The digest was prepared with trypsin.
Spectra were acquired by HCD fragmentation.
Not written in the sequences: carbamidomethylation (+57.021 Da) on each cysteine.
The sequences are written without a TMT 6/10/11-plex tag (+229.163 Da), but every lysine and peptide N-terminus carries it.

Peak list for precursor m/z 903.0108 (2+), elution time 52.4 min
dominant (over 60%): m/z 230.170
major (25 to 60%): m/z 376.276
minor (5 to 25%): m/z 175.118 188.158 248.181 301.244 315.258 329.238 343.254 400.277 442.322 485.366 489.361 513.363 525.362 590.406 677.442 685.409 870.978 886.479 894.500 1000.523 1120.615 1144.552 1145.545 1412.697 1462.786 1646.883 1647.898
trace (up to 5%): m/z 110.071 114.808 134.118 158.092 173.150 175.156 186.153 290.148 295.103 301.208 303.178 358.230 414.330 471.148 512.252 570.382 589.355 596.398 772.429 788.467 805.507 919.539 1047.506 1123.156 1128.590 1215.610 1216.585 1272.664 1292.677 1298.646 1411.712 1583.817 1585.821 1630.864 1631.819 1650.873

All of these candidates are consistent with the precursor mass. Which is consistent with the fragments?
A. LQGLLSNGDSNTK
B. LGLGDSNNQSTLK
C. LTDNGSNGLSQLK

B - LGLGDSNNQSTLK.

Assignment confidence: firm, 99%
Marked peaks: 376.276 is y1, 489.361 is y2, 590.406 is y3, 677.442 is y4, 805.507 is y5, 919.539 is y6, 1120.615 is y8, 1292.677 is y10, 1462.786 is y12, 343.254 is b1, 400.277 is b2, 513.363 is b3, 570.382 is b4, 685.409 is b5, 772.429 is b6, 886.479 is b7, 1000.523 is b8, 1128.590 is b9, 1215.610 is b10, 788.467 is y5-17, 1298.646 is b11-18, 1411.712 is b12-18, 1412.697 is b12-17, 315.258 is a1, 485.366 is a3, 894.500 is precursor-17^2+, 230.170 is whole tag